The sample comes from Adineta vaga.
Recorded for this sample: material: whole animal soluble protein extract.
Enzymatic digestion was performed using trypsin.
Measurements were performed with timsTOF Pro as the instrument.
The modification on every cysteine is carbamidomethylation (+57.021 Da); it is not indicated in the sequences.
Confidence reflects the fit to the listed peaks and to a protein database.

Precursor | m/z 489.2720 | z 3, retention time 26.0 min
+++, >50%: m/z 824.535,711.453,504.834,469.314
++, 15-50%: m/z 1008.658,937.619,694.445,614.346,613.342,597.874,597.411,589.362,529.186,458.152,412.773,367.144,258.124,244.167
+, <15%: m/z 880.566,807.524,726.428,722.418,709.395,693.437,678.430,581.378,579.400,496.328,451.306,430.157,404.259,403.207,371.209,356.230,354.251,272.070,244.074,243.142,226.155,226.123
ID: [Glu->pyro-Glu]-ECWAILNKPKPK (probable)
Mods: cyclisation to pyroglutamate on the N-terminus
Chemical formula: C68H108N18O16S
Precursor error: +2.1 ppm
Intensity explained: 78%
Bonds covered: 8 of 11
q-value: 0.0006
Measured neutral mass: 1464.794 Da
Ion assignments:
y2 244.167
y4 469.314
y5 597.411
y6 711.453
y6++ 356.230
y7 824.535
y7++ 412.773
y8 937.619
y9 1008.658
y9++ 504.834
y10++ 597.874
b2 272.070
b3 458.152
b4 529.186
y2-H2O 226.155
y3-H2O 354.251
y4-H2O 451.306
y7-NH3++ 404.259
y10-NH3++ 589.362
a2 244.074
a3 430.157
internal WA 258.124
internal WAI 371.209